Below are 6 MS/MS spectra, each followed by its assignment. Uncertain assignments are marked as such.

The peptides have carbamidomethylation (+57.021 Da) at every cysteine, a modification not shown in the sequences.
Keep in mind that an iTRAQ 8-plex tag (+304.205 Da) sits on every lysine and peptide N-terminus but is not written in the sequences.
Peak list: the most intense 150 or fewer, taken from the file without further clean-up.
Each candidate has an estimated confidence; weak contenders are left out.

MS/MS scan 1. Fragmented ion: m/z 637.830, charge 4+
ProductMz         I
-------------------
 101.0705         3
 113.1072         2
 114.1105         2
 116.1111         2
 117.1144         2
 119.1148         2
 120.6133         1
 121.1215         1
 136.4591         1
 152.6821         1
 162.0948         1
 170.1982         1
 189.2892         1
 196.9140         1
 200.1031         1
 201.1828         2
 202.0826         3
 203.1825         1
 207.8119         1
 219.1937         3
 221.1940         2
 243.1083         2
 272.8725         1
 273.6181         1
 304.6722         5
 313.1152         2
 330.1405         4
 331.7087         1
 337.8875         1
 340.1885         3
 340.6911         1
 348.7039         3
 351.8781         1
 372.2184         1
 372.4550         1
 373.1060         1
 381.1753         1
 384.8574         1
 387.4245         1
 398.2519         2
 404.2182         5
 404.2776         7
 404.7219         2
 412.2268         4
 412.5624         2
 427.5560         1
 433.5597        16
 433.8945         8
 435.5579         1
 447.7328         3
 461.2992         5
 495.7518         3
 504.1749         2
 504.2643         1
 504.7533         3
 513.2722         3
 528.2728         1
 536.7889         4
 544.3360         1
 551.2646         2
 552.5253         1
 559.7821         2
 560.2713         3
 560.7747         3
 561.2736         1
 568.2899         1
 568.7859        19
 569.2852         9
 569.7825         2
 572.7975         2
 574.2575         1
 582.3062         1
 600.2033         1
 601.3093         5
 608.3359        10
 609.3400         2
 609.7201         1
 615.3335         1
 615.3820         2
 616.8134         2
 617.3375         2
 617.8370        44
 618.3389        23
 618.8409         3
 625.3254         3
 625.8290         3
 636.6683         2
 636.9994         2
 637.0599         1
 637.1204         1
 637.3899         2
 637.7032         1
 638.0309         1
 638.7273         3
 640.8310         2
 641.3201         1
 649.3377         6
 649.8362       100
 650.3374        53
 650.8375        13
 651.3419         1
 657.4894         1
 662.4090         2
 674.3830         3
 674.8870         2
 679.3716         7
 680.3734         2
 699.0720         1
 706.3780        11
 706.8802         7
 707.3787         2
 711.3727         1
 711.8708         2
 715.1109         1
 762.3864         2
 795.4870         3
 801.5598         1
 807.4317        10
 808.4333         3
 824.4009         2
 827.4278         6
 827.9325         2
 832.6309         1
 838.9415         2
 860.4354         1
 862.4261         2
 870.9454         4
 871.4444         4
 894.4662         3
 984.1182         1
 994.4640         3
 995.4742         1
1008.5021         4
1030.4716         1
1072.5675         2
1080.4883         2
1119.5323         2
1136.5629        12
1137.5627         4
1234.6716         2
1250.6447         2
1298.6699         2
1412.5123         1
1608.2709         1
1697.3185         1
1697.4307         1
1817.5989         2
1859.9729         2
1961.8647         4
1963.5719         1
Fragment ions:
mz,ion
398.2519,y4++
572.7975,y7++ +M[Oxidation]SD
601.3093,y8++ +G
1298.6699,y9 +P
649.8362,y9++
433.5597,y9+++
706.3780,y10++ +I
827.4278,y12++ +NQ
870.9454,y13++ +S
404.2776,b1 +V
461.2992,b2 +G
608.3359,b3 +M[Oxidation]
679.3716,b4 +A
807.4317,b5 +Q
894.4662,b6 +S
1008.5021,b7 +N
1136.5629,b8 +Q
1234.6716,y9-CH4SO
617.8370,y9-CH4SO++
640.8310,y9-H2O++
641.3201,y9-NH3++
674.3830,y10-CH4SO++
838.9415,y13-CH4SO++
862.4261,y13-NH3++
544.3360,b3-CH4SO
615.3820,b4-CH4SO
1072.5675,b8-CH4SO
1119.5323,b8-NH3
200.1031,AQ internal
202.0826,SN internal
243.1083,NQ internal
330.1405,QSN internal
504.1749,PGM[Oxidation]SD internal
101.0705,imm Q
113.1072,tag reporter
114.1105,tag reporter
116.1111,tag reporter
117.1144,tag reporter
119.1148,tag reporter
121.1215,tag reporter
433.8945,y9+++ M+1
609.3400,b3 M+1
618.3389,y9-CH4SO++ M+1
618.8409,y9-CH4SO++ M+2
650.3374,y9++ M+1
650.8375,y9++ M+2
651.3419,y9++ M+3
674.8870,y10-CH4SO++ M+1
680.3734,b4 M+1
706.8802,y10++ M+1
707.3787,y10++ M+2
808.4333,b5 M+1
827.9325,y12++ M+1
871.4444,y13++ M+1
1137.5627,b8 M+1
Candidates, best first:
- VGM[Oxidation]AQSNQIPGM[Oxidation]SDSTKR via the M+1 peak, 0.99
Modifications: oxidation on M3 and oxidation on M12

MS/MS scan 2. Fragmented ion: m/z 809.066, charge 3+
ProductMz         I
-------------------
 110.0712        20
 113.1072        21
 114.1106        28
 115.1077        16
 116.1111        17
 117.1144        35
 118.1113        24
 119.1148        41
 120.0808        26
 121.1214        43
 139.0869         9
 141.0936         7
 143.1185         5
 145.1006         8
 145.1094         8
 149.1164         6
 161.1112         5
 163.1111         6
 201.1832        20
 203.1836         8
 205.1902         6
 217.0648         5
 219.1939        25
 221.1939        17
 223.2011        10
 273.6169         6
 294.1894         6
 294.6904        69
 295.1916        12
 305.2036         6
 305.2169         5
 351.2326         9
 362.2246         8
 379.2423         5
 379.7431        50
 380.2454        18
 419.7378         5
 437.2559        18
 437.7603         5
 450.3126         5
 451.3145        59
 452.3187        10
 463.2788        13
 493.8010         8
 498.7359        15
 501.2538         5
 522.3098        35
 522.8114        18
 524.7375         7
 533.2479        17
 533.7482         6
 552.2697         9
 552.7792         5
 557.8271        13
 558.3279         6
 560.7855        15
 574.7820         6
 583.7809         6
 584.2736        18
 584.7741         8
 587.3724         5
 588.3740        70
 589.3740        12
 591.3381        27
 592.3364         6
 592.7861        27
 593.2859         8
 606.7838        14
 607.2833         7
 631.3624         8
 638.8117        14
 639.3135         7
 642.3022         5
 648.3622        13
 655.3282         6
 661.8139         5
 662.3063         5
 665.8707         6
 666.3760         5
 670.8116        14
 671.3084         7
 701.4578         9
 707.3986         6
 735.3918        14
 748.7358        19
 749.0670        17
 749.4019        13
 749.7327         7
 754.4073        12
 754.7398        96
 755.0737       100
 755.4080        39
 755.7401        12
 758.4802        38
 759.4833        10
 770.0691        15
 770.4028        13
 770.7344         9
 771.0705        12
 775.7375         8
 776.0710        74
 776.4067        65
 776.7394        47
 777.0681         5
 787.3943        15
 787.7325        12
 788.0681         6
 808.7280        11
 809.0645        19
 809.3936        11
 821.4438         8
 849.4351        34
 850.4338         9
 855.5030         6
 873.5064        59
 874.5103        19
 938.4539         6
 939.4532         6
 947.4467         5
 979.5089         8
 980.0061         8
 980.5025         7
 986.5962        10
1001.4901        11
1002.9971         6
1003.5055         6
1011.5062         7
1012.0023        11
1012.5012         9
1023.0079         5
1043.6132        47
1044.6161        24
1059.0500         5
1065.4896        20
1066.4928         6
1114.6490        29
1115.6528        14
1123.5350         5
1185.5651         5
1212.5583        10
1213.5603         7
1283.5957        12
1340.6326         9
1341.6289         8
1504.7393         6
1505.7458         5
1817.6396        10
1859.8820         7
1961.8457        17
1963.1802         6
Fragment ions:
mz,ion
451.3145,y1 +K
588.3740,y2 +H
294.6904,y2++
701.4578,y3 +L
351.2326,y3++
758.4802,y4 +G
379.7431,y4++
873.5064,y5 +D
437.2559,y5++
986.5962,y6 +I
493.8010,y6++
1043.6132,y7 +G
522.3098,y7++
1114.6490,y8 +A
557.8271,y8++
631.3624,y9++ +F
463.2788,b2 +GT
591.3381,b3 +Q
648.3622,b4 +G
735.3918,b5 +S
849.4351,b6 +N
855.5030,y5-H2O
665.8707,y10-H3PO4++
1065.4896,b8-H3PO4
1212.5583,b9-H3PO4
1283.5957,b10-H3PO4
938.4539,b16-H3PO4++
707.3986,a5
821.4438,a6
776.0710,prec-H3PO4+++
787.3943,prec-CH4SO+++
808.7280,prec+++
110.0712,imm H
305.2169,tag ion
113.1072,tag reporter
114.1106,tag reporter
115.1077,tag reporter
116.1111,tag reporter
117.1144,tag reporter
118.1113,tag reporter
119.1148,tag reporter
121.1214,tag reporter
295.1916,y2++ M+1
380.2454,y4++ M+1
437.7603,y5++ M+1
452.3187,y1 M+1
522.8114,y7++ M+1
558.3279,y8++ M+1
589.3740,y2 M+1
592.3364,b3 M+1
666.3760,y10-H3PO4++ M+1
759.4833,y4 M+1
776.4067,prec-H3PO4+++ M+1
776.7394,prec-H3PO4+++ M+2
777.0681,prec-H3PO4+++ M+3
787.7325,prec-CH4SO+++ M+1
788.0681,prec-CH4SO+++ M+2
809.0645,prec+++ M+1
809.3936,prec+++ M+2
850.4338,b6 M+1
874.5103,y5 M+1
1044.6161,y7 M+1
1066.4928,b8-H3PO4 M+1
1115.6528,y8 M+1
1213.5603,b9-H3PO4 M+1
Candidates, best first:
- GTQGSNM[Oxidation]S[Phospho]FAGIDGLHK via the M+1 peak, 0.99
Modifications: oxidation on M7 and phosphorylation on S8

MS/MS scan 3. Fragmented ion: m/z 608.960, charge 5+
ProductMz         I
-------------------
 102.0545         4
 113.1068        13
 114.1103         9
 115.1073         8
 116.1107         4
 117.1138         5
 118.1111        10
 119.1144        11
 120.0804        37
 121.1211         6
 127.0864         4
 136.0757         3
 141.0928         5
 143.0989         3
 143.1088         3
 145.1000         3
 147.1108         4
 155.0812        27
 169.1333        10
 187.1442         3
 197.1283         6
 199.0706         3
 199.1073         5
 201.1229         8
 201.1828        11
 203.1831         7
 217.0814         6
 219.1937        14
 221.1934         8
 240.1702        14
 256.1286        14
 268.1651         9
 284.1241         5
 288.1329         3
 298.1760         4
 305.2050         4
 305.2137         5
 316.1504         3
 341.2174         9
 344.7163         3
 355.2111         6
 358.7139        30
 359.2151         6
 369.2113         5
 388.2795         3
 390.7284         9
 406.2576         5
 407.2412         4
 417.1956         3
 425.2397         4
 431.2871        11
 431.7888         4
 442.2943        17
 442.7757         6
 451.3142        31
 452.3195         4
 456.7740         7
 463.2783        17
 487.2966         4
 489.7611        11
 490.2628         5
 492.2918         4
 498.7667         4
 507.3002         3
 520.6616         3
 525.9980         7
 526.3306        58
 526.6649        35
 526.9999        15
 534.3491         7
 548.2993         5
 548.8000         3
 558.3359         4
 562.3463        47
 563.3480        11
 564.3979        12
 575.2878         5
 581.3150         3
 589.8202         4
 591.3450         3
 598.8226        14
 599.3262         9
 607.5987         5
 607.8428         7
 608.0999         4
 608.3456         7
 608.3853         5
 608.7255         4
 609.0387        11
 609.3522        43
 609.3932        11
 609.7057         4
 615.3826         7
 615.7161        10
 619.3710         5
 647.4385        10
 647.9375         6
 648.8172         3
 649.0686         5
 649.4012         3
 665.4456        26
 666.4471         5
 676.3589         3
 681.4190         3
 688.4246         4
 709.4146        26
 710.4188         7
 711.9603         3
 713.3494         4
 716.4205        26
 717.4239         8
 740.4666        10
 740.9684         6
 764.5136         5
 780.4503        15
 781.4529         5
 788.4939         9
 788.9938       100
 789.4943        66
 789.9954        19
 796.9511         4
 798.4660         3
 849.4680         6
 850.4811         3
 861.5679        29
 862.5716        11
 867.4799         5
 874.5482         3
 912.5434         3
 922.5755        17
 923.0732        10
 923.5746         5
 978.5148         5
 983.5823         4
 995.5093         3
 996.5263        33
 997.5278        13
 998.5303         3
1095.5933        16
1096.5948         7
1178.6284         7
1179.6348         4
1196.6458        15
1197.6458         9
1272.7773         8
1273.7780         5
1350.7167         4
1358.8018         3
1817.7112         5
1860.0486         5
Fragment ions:
mz,ion
451.3142,y1 +K
564.3979,y2 +I
665.4456,y3 +T
764.5136,y4 +V
861.5679,y5 +P
431.2871,y5++
647.4385,y6++ +K
711.9603,y7++ +E
740.4666,y8++ +G
788.9938,y9++ +P
526.3306,y9+++
922.5755,y12++ +PGI
615.3826,y12+++
649.0686,y13+++ +T
406.2576,b1 +T
463.2783,b2 +G
562.3463,b3 +V
709.4146,b4 +F
780.4503,b5 +A
867.4799,b6 +S
996.5263,b7 +E
1095.5933,b8 +V
1196.6458,b9 +T
1350.7167,b11 +PG
849.4680,b6-H2O
978.5148,b7-H2O
1178.6284,b9-H2O
534.3491,a3
681.4190,a4
127.0864,PG-CO internal
155.0812,PG internal
169.1333,PV-CO internal
197.1283,PV internal
199.0706,SE-H2O internal
199.1073,TP internal
201.1229,VT internal
217.0814,SE internal
256.1286,TPG internal
268.1651,PGI internal
284.1241,PGE internal
298.1760,VTP internal
316.1504,SEV internal
369.2113,TPGI internal
417.1956,SEVT internal
619.3710,GEK internal
716.4205,PGEK internal
912.5434,PGEKPV internal
102.0545,imm E
305.2137,tag ion
113.1068,tag reporter
114.1103,tag reporter
115.1073,tag reporter
116.1107,tag reporter
117.1138,tag reporter
118.1111,tag reporter
119.1144,tag reporter
121.1211,tag reporter
431.7888,y5++ M+1
452.3195,y1 M+1
526.6649,y9+++ M+1
526.9999,y9+++ M+2
563.3480,b3 M+1
615.7161,y12+++ M+1
647.9375,y6++ M+1
649.4012,y13+++ M+1
666.4471,y3 M+1
710.4188,b4 M+1
717.4239,PGEK internal M+1
740.9684,y8++ M+1
781.4529,b5 M+1
789.4943,y9++ M+1
789.9954,y9++ M+2
850.4811,b6-H2O M+1
862.5716,y5 M+1
923.0732,y12++ M+1
923.5746,y12++ M+2
997.5278,b7 M+1
998.5303,b7 M+2
1096.5948,b8 M+1
1179.6348,b9-H2O M+1
1197.6458,b9 M+1
Candidates, best first:
- TGVFASEVTPGIPGEKPVTIK via the M+1 peak, 0.99
Modifications: only the fixed ones

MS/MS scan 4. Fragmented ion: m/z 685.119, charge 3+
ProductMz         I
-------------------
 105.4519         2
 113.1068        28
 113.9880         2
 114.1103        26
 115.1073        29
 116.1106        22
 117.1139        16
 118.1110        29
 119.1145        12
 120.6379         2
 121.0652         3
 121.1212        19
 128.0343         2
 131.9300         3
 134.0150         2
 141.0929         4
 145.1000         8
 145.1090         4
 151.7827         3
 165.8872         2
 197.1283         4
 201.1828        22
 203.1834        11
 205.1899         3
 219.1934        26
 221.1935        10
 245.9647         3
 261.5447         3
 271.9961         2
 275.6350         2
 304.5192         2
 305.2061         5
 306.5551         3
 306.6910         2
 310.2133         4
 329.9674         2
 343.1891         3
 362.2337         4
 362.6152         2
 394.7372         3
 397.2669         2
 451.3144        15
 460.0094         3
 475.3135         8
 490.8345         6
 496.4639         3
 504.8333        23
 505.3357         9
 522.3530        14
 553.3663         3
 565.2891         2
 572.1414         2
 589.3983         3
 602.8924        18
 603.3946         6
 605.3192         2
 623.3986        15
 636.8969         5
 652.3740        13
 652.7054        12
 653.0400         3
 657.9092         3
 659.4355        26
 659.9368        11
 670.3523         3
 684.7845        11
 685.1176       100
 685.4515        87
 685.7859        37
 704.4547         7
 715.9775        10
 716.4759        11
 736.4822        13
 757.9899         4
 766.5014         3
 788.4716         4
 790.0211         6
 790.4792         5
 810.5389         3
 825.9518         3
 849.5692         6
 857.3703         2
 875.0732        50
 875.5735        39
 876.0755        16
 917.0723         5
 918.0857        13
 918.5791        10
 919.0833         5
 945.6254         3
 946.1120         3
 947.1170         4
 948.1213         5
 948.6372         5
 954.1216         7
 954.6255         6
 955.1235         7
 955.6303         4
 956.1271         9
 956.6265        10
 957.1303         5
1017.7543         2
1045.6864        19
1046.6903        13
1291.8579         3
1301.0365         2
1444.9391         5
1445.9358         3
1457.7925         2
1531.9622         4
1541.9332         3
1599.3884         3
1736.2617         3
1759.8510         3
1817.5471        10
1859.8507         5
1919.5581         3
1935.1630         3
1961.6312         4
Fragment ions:
mz,ion
451.3144,y1 +K
522.3530,y2 +A
623.3986,y3 +T
736.4822,y4 +I
849.5692,y5 +I
948.6372,y6 +V
1045.6864,y7 +P
790.0211,y9++ +TK
362.2337,b1 +G
475.3135,b2 +I
504.8333,b4++ +TK
553.3663,b5++ +P
602.8924,b6++ +V
659.4355,b7++ +I
715.9775,b8++ +I
766.5014,b9++ +T
757.9899,b9-NH3++
685.1176,prec+++
310.2133,PVI internal
305.2061,tag ion
113.1068,tag reporter
114.1103,tag reporter
115.1073,tag reporter
116.1106,tag reporter
117.1139,tag reporter
118.1110,tag reporter
119.1145,tag reporter
121.1212,tag reporter
505.3357,b4++ M+1
603.3946,b6++ M+1
659.9368,b7++ M+1
685.4515,prec+++ M+1
685.7859,prec+++ M+2
716.4759,b8++ M+1
1046.6903,y7 M+1
Candidates, best first:
- GITKPVIITAK, 0.99
Modifications: only the fixed ones

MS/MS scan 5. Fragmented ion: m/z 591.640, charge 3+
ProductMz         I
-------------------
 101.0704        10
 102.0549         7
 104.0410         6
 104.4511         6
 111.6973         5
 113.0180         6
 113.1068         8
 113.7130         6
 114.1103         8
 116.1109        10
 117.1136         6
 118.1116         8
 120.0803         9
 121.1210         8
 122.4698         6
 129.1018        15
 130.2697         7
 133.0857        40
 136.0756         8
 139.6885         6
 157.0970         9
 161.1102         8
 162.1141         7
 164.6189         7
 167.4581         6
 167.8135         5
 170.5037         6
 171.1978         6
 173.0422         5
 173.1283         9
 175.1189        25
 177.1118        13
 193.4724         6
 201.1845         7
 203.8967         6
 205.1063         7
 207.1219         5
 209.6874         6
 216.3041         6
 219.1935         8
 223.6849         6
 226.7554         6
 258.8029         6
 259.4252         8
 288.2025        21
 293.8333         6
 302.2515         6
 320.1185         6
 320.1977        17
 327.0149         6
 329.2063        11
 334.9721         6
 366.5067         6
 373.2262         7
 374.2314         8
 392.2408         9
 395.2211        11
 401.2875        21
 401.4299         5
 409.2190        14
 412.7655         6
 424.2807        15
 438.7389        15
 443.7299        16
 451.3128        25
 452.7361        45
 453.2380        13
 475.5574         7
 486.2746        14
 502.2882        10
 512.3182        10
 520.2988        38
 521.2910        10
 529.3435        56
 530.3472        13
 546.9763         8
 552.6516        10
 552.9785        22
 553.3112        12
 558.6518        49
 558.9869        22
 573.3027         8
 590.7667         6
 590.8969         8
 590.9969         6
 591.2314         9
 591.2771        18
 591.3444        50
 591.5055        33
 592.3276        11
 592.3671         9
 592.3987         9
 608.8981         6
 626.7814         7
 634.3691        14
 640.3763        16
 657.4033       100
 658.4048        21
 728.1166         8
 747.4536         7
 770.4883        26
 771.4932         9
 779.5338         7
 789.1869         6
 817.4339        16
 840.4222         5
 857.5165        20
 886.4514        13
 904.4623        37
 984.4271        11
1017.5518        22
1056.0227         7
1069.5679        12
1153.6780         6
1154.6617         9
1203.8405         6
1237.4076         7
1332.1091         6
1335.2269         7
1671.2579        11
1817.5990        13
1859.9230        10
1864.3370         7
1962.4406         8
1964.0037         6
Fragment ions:
mz,ion
175.1189,y1 +R
288.2025,y2 +L
401.2875,y3 +I
529.3435,y4 +Q
657.4033,y5 +Q
329.2063,y5++
770.4883,y6 +L
857.5165,y7 +S
392.2408,b1 +S
520.2988,b2 +Q
512.3182,y4-NH3
640.3763,y5-NH3
521.2910,y9-H3PO4++
1154.6617,y10-H3PO4
502.2882,b2-H2O
817.4339,b5-H3PO4
904.4623,b6-H3PO4
984.4271,b6-H2O
1017.5518,b7-H3PO4
558.6518,prec-H3PO4+++
101.0704,imm Q
113.1068,tag reporter
114.1103,tag reporter
116.1109,tag reporter
117.1136,tag reporter
118.1116,tag reporter
121.1210,tag reporter
530.3472,y4 M+1
558.9869,prec-H3PO4+++ M+1
658.4048,y5 M+1
771.4932,y6 M+1
Candidates, best first:
- SQIS[Phospho]DSLQQILR via the M+1 peak, 0.99
Modifications: phosphorylation on S4

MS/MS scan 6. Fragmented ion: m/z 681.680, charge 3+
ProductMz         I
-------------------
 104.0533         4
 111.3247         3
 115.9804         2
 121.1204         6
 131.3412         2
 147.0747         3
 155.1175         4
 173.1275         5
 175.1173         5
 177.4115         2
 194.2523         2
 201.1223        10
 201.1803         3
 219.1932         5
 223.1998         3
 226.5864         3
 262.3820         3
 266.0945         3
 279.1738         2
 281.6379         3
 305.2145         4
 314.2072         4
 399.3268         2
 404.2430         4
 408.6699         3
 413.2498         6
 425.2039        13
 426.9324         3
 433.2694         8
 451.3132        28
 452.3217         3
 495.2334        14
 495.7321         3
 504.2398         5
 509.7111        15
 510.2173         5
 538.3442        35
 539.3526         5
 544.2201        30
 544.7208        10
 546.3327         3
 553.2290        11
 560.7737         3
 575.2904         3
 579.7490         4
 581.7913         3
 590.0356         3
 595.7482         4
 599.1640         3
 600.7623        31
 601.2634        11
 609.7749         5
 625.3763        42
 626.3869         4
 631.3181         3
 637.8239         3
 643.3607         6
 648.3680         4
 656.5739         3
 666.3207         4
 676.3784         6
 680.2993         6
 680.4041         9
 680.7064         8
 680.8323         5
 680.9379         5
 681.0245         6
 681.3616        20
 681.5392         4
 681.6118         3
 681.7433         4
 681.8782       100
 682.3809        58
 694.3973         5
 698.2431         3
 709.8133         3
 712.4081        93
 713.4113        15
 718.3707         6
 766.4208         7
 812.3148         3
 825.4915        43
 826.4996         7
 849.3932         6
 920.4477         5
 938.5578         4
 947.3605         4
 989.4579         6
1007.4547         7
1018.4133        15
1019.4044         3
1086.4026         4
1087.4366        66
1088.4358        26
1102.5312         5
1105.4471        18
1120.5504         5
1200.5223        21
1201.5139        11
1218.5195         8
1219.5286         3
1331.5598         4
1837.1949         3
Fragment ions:
mz,ion
451.3132,y1 +K
538.3442,y2 +S
625.3763,y3 +S
712.4081,y4 +S
825.4915,y5 +L
413.2498,y5++
433.2694,b1 +Q
1018.4133,b6
1105.4471,b7 +S
1218.5195,b8 +I
694.3973,y4-H2O
404.2430,y5-H2O++
718.3707,b4-H3PO4
849.3932,b5-H3PO4
920.4477,b6-H3PO4
1007.4547,b7-H3PO4
1087.4366,b7-H2O
1120.5504,b8-H3PO4
1200.5223,b8-H2O
173.1275,SI-CO internal
201.1223,SI internal
314.2072,SIL internal
104.0533,imm M
305.2145,tag ion
121.1204,tag reporter
452.3217,y1 M+1
539.3526,y2 M+1
626.3869,y3 M+1
713.4113,y4 M+1
826.4996,y5 M+1
1019.4044,b6 M+1
1088.4358,b7-H2O M+1
1201.5139,b8-H2O M+1
1219.5286,b8 M+1
Candidates, best first:
- QS[Phospho]ESMASILSSSK, 0.65
- QSES[Phospho]MASILSSSK, 0.30
The peaks do not settle the modification site.

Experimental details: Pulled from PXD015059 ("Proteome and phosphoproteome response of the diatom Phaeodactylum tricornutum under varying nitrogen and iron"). The sample was sourced from Phaeodactylum tricornutum. Trypsin digestion, iTRAQ 8-plex labelling, fractionation, IMAC phosphopeptide enrichment for phospho runs, LC-MS/MS on LTQ Orbitrap Velos or Velos Pro. The data come from LTQ Orbitrap Velos.